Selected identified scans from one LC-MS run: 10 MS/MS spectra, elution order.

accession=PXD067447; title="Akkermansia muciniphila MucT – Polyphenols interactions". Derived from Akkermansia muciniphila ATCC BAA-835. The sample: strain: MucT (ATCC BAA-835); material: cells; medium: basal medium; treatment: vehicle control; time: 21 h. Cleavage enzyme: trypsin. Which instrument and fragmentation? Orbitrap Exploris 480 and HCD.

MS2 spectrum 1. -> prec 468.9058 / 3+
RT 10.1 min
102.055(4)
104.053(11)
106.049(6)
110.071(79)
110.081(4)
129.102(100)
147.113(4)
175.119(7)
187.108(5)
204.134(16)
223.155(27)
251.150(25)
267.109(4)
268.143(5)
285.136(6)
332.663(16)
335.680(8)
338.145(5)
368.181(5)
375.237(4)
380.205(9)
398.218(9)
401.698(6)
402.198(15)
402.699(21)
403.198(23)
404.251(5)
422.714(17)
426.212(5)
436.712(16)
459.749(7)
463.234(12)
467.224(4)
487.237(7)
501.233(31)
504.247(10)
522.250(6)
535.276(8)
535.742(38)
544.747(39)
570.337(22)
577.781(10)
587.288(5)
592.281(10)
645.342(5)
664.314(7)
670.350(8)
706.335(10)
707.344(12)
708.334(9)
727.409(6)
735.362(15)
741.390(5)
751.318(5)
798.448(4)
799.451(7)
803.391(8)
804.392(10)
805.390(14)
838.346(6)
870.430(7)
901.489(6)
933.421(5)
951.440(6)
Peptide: HLFHEAHESLKG [99%]
Mods: none | Formula: C63H93N19O18 | Mass error: +0.7 ppm | Explained intensity: 54% | Backbone bonds with an ion: 9 of 11 | Precursor neutral mass: 1403.696 Da
Ions assigned:
| m/z | ion |
|---|---|
| 102.055 | immonium E |
| 110.071 | immonium H |
| 187.108 | y2-NH3 |
| 204.134 | y2 |
| 223.155 | a2 |
| 251.150 | b2 |
| 267.109 | int. HE |
| 268.143 | b4 2+ |
| 285.136 | int. FH |
| 332.663 | b5 2+ |
| 335.680 | y6 2+ |
| 338.145 | int. HEA |
| 368.181 | b6 2+ |
| 380.205 | b3-H2O |
| 398.218 | b3 |
| 404.251 | y4 |
| 436.712 | b7 2+ |
| 463.234 | precursor-NH3 3+ |
| 467.224 | int. HESL |
| 501.233 | b8 2+ |
| 504.247 | y9 2+ |
| 535.276 | b4 |
| 535.742 | b9-H2O 2+ |
| 544.747 | b9 2+ |
| 577.781 | y10 2+ |
| 592.281 | b10-H2O 2+ |
| 664.314 | b5 |
| 670.350 | y6 |
| 735.362 | b6 |
| 741.390 | y7 |
| 870.430 | y8 |

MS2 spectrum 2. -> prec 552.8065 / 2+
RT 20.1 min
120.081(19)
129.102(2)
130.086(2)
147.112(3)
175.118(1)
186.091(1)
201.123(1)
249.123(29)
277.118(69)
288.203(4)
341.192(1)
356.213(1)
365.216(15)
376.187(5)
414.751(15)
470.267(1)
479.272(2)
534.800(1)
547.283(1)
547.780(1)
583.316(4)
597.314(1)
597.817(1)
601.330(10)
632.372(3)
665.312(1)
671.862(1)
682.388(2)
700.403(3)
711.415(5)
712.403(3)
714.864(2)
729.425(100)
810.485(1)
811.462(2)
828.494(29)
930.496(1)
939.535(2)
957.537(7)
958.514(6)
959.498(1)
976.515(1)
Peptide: FEVPSRLEK [99%]
Mods: none | Formula: C50H81N13O15 | Mass error: +0.8 ppm | Explained intensity: 88% | Backbone bonds with an ion: 5 of 8 | Precursor neutral mass: 1103.598 Da
Ions assigned:
| m/z | ion |
|---|---|
| 120.081 | immonium F |
| 129.102 | y1-H2O |
| 130.086 | y1-NH3 |
| 147.112 | y1 |
| 249.123 | a2 |
| 277.118 | b2 |
| 341.192 | int. PSR |
| 356.213 | y6-H2O 2+ |
| 365.216 | y6 2+ |
| 376.187 | b3 |
| 414.751 | y7 2+ |
| 470.267 | y8-H2O 2+ |
| 479.272 | y8 2+ |
| 583.316 | int. PSRLE |
| 632.372 | y5 |
| 711.415 | y6-H2O |
| 712.403 | y6-NH3 |
| 729.425 | y6 |
| 810.485 | y7-H2O |
| 828.494 | y7 |
| 957.537 | y8 |

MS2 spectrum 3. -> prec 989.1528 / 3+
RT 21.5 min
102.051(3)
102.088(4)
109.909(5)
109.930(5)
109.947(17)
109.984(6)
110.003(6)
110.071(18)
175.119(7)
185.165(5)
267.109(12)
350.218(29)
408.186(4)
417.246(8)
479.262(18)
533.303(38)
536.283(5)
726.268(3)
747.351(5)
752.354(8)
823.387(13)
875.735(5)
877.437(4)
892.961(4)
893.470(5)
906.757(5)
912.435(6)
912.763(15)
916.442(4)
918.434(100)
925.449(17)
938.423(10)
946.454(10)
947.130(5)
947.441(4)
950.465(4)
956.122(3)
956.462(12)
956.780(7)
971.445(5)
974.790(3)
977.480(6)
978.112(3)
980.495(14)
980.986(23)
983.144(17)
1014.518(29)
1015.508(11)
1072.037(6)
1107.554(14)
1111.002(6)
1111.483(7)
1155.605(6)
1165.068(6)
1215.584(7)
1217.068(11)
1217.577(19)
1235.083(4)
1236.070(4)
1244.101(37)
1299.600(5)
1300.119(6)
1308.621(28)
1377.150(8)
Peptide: VIHEGTDADGWHTLTVRAEAGTDTREK [90%]
Mods: none | Formula: C125H197N39O45 | Mass error: +1.3 ppm | Explained intensity: 67% | Backbone bonds with an ion: 12 of 26 | Precursor neutral mass: 2964.437 Da
Ions assigned:
| m/z | ion |
|---|---|
| 110.071 | immonium H |
| 185.165 | a2 |
| 267.109 | int. HE |
| 350.218 | b3 |
| 479.262 | b4 |
| 533.303 | y4 |
| 536.283 | b5 |
| 752.354 | b7 |
| 823.387 | b8 |
| 877.437 | y8 |
| 892.961 | y16 2+ |
| 893.470 | y16 2+ isotope |
| 918.434 | y25 3+ |
| 938.423 | b9 |
| 977.480 | y17-NH3 2+ |
| 980.495 | b18 2+ |
| 983.144 | precursor-H2O 3+ |
| 1014.518 | y18 2+ |
| 1072.037 | y19 2+ |
| 1107.554 | y20 2+ |
| 1165.068 | y21 2+ |
| 1215.584 | y22 2+ |
| 1217.068 | b23 2+ |
| 1217.577 | b23 2+ isotope |
| 1235.083 | y23-H2O 2+ |
| 1244.101 | y23 2+ |
| 1299.600 | y24-H2O 2+ |
| 1300.119 | y24-NH3 2+ |
| 1308.621 | y24 2+ |
| 1377.150 | y25 2+ |

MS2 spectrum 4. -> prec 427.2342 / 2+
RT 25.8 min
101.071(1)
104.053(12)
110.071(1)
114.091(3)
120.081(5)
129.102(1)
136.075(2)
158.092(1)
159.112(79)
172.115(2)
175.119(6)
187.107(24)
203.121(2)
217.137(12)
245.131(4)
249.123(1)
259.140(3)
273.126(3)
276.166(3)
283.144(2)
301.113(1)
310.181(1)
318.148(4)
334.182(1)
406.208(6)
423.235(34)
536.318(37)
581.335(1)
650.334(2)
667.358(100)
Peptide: SVMIFTR [99%]
Mods: none | Formula: C38H64N10O10S | Mass error: +1.3 ppm | Explained intensity: 94% | Backbone bonds with an ion: 5 of 6 | Precursor neutral mass: 852.454 Da
Ions assigned:
| m/z | ion |
|---|---|
| 104.053 | immonium M |
| 120.081 | immonium F |
| 158.092 | y1-NH3 |
| 159.112 | a2 |
| 175.119 | y1 |
| 187.107 | b2 |
| 217.137 | int. MI-CO |
| 245.131 | int. MI |
| 249.123 | int. FT |
| 259.140 | y2-NH3 |
| 276.166 | y2 |
| 318.148 | b3 |
| 334.182 | y5 2+ |
| 406.208 | y3-NH3 |
| 423.235 | y3 |
| 536.318 | y4 |
| 650.334 | y5-NH3 |
| 667.358 | y5 |

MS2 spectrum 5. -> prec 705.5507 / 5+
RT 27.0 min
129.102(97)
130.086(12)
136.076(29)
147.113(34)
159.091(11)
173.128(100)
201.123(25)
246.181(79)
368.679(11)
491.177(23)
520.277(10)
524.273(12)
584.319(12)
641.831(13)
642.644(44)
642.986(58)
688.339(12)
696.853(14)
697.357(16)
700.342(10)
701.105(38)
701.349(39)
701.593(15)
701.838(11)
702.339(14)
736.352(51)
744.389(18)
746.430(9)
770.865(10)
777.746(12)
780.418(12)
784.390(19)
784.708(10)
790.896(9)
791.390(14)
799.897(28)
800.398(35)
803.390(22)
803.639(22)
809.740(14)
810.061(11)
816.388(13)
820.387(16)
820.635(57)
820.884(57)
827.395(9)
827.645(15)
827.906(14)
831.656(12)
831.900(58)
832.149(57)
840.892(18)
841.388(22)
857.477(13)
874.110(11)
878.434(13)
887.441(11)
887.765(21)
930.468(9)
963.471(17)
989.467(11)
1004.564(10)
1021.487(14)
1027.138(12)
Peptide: SLNGQWKFHWAKDPQSRPADFYKPDYDVK [90%]
Mods: none | Formula: C164H231N43O45 | Mass error: +1.8 ppm | Explained intensity: 39% | Backbone bonds with an ion: 6 of 28 | Precursor neutral mass: 3522.717 Da
Ions assigned:
| m/z | ion |
|---|---|
| 129.102 | y1-H2O |
| 130.086 | y1-NH3 |
| 136.076 | immonium Y |
| 147.113 | y1 |
| 159.091 | immonium W |
| 173.128 | a2 |
| 201.123 | b2 |
| 246.181 | y2 |
| 368.679 | y6 2+ |
| 491.177 | int. PDYD |
| 524.273 | y4 |
| 736.352 | y6 |
| 790.896 | b13-H2O 2+ |
| 791.390 | b13-NH3 2+ |
| 799.897 | b13 2+ |
| 800.398 | b13 2+ isotope |
| 963.471 | y16 2+ |

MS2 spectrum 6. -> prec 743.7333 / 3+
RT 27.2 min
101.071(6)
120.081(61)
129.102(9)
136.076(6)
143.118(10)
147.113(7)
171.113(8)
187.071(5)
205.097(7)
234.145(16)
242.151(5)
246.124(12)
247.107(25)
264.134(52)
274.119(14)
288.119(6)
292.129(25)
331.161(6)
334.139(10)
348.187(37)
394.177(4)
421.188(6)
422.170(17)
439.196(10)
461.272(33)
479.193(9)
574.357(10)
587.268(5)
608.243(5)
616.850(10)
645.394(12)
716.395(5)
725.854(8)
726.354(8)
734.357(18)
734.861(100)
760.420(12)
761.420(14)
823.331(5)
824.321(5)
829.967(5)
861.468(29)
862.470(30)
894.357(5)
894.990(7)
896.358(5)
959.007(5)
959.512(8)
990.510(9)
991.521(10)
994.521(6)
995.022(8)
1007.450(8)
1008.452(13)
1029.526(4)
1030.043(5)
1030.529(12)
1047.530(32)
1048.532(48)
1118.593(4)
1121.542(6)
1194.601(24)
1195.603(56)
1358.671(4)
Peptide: GLAAEENLSLISNKASVTQQR [90%]
Mods: none | Formula: C93H161N29O34 | Mass error: +0.9 ppm | Explained intensity: 8% | Backbone bonds with an ion: 6 of 20 | Precursor neutral mass: 2228.178 Da
Ions assigned:
| m/z | ion |
|---|---|
| 101.071 | immonium Q |
| 143.118 | a2 |
| 171.113 | b2 |
| 242.151 | b3 |
| 716.395 | y13 2+ |
| 829.967 | y15 2+ |
| 959.007 | y17 2+ |
| 959.512 | y17 2+ isotope |
| 994.521 | y18 2+ |
| 995.022 | y18 2+ isotope |
| 1030.043 | y19 2+ |
| 1118.593 | y10 |
Further peaks fit a co-eluting peptide: QYFGETDAIINSK, 2+, precursor 743.37. Ions: y1 147.113, y2 234.145, b2 292.129, y3 348.187, b3 439.196, y4 461.272, y5 574.357, y6 645.394, y7 760.420, y8 861.468, y9 990.510, y10 1047.530, y11 1194.601

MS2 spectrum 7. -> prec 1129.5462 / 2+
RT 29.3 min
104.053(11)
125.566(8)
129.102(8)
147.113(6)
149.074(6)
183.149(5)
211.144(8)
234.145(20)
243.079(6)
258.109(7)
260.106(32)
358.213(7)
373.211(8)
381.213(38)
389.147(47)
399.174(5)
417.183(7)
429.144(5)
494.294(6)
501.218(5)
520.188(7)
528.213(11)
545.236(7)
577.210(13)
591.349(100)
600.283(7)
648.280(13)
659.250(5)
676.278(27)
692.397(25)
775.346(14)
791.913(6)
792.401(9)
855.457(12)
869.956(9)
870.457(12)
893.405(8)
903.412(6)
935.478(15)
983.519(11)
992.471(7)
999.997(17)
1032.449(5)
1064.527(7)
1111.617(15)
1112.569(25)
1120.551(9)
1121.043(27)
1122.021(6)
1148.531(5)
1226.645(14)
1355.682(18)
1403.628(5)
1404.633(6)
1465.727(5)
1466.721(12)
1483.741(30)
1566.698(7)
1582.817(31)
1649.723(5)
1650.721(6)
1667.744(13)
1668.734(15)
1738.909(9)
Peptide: MQEMGVVQEDKQYTPLFSK [99%]
Mods: none | Formula: C99H156N24O32S2 | Mass error: +0.9 ppm | Explained intensity: 85% | Backbone bonds with an ion: 17 of 18 | Precursor neutral mass: 2257.078 Da
Ions assigned:
| m/z | ion |
|---|---|
| 104.053 | immonium M |
| 129.102 | y1-H2O |
| 147.113 | y1 |
| 183.149 | int. PL-CO |
| 211.144 | int. PL |
| 234.145 | y2 |
| 243.079 | b2-NH3 |
| 258.109 | int. QE |
| 260.106 | b2 |
| 358.213 | int. PLF |
| 381.213 | y3 |
| 389.147 | b3 |
| 417.183 | int. EMGV |
| 494.294 | y4 |
| 520.188 | b4 |
| 577.210 | b5 |
| 591.349 | y5 |
| 648.280 | a6 |
| 659.250 | b6-NH3 |
| 676.278 | b6 |
| 692.397 | y6 |
| 775.346 | b7 |
| 791.913 | y13 2+ |
| 855.457 | y7 |
| 869.956 | y15 2+ |
| 870.457 | y15 2+ isotope |
| 903.412 | b8 |
| 935.478 | y16 2+ |
| 983.519 | y8 |
| 999.997 | y17 2+ |
| 1032.449 | b9 |
| 1111.617 | y9 |
| 1120.551 | precursor-H2O 2+ |
| 1121.043 | precursor-NH3 2+ |
| 1226.645 | y10 |
| 1355.682 | y11 |
| 1403.628 | b12 |
| 1404.633 | b12 isotope |
| 1465.727 | y12-H2O |
| 1466.721 | y12-NH3 |
| 1483.741 | y12 |
| 1566.698 | b13 |
| 1582.817 | y13 |
| 1649.723 | b14-H2O |
| 1650.721 | b14-NH3 |
| 1667.744 | b14 |
| 1668.734 | b14 isotope |
| 1738.909 | y15 |

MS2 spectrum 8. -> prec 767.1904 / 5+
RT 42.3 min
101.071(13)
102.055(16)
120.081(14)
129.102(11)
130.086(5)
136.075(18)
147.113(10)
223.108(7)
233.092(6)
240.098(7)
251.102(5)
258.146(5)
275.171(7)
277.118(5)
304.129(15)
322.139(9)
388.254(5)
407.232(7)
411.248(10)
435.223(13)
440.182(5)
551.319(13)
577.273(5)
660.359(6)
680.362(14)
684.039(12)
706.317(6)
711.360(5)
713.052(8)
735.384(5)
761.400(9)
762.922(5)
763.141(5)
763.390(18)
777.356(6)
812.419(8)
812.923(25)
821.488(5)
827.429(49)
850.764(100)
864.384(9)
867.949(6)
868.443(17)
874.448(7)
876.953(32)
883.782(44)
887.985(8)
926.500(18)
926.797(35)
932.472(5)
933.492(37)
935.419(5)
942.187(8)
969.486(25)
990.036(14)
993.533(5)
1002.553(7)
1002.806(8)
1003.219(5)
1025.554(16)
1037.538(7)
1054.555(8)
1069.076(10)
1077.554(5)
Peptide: VGALRDEVEAAIKERHPEATDFDVEQVFEYIQK [90%]
Mods: none | Formula: C170H263N45O56 | Mass error: +1.1 ppm | Explained intensity: 55% | Backbone bonds with an ion: 14 of 32 | Precursor neutral mass: 3830.916 Da
Ions assigned:
| m/z | ion |
|---|---|
| 101.071 | immonium Q |
| 102.055 | immonium E |
| 120.081 | immonium F |
| 129.102 | a2 |
| 130.086 | y1-NH3 |
| 136.075 | immonium Y |
| 147.113 | y1 |
| 258.146 | y2-NH3 |
| 275.171 | y2 |
| 277.118 | int. FE |
| 388.254 | y3 |
| 440.182 | int. FEY |
| 551.319 | y4 |
| 680.362 | y5 |
| 763.390 | b21 3+ |
| 812.419 | b22 3+ |
| 827.429 | y6 |
| 850.764 | b23 3+ |
| 883.782 | b24 3+ |
| 887.985 | b16 2+ |
| 926.500 | y7 |
| 926.797 | b25 3+ |
| 969.486 | b9 |
| 1037.538 | y8-NH3 |
| 1054.555 | y8 |

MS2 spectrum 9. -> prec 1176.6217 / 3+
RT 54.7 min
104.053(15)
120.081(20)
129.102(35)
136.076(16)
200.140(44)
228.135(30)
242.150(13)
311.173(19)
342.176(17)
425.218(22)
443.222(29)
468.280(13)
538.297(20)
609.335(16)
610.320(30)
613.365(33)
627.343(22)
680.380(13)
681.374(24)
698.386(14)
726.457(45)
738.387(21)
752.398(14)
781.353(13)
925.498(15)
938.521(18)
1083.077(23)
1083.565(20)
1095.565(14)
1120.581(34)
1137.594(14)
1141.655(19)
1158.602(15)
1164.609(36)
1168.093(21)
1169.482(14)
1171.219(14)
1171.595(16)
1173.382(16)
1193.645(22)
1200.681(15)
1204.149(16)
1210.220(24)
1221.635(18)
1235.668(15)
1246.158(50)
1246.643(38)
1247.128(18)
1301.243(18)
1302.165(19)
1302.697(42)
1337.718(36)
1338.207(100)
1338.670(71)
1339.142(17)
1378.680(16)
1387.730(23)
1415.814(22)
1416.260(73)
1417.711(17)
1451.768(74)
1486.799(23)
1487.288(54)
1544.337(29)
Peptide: NINTLAAGVALYYSVQLDEGMRPLPDIPNALAK [90%]
Mods: none | Formula: C158H255N41O48S | Mass error: -1.7 ppm | Explained intensity: 36% | Backbone bonds with an ion: 12 of 32 | Precursor neutral mass: 3526.843 Da
Ions assigned:
| m/z | ion |
|---|---|
| 104.053 | immonium M |
| 129.102 | y1-H2O |
| 136.076 | immonium Y |
| 200.140 | a2 |
| 228.135 | b2 |
| 342.176 | b3 |
| 425.218 | b4-H2O |
| 443.222 | b4 |
| 538.297 | b5-H2O |
| 609.335 | b6-H2O |
| 610.320 | b6-NH3 |
| 613.365 | y6 |
| 627.343 | b6 |
| 680.380 | b7-H2O |
| 698.386 | b7 |
| 726.457 | y7 |
| 738.387 | b8-NH3 |
| 925.498 | b10 |
| 938.521 | y9 |
| 1302.165 | y23 2+ |
| 1337.718 | y24 2+ |
| 1451.768 | b14 |
| 1486.799 | y28 2+ |

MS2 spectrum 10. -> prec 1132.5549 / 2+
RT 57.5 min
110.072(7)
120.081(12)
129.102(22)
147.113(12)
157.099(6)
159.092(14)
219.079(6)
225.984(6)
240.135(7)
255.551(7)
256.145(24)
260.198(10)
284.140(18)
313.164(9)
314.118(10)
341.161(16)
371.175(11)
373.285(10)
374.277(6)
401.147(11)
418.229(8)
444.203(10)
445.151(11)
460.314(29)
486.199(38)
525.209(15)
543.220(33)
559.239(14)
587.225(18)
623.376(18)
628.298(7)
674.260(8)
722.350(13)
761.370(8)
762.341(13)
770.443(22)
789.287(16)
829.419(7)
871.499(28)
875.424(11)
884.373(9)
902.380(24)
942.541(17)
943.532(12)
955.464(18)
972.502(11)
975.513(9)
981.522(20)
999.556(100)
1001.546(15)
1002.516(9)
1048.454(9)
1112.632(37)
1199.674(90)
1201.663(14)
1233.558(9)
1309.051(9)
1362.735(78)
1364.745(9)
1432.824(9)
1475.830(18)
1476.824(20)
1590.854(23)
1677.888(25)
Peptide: DMGPWSDLYSLGATFYSLLK [99%]
Mods: none | Formula: C106H154N22O31S | Mass error: +3.6 ppm | Explained intensity: 72% | Backbone bonds with an ion: 16 of 19 | Precursor neutral mass: 2263.095 Da
Ions assigned:
| m/z | ion |
|---|---|
| 120.081 | immonium F |
| 129.102 | y1-H2O |
| 147.113 | y1 |
| 159.092 | immonium W |
| 219.079 | a2 |
| 256.145 | int. PW-CO |
| 260.198 | y2 |
| 284.140 | int. PW |
| 341.161 | int. GPW |
| 371.175 | int. PWS |
| 373.285 | y3 |
| 401.147 | b4 |
| 460.314 | y4 |
| 486.199 | int. PWSD |
| 559.239 | a5 |
| 587.225 | b5 |
| 623.376 | y5 |
| 674.260 | b6 |
| 770.443 | y6 |
| 789.287 | b7 |
| 871.499 | y7 |
| 884.373 | b8-H2O |
| 902.380 | b8 |
| 942.541 | y8 |
| 972.502 | y17-NH3 2+ |
| 981.522 | y9-H2O |
| 999.556 | y9 |
| 1112.632 | y10 |
| 1199.674 | y11 |
| 1362.735 | y12 |
| 1475.830 | y13 |
| 1476.824 | y13 isotope |
| 1590.854 | y14 |
| 1677.888 | y15 |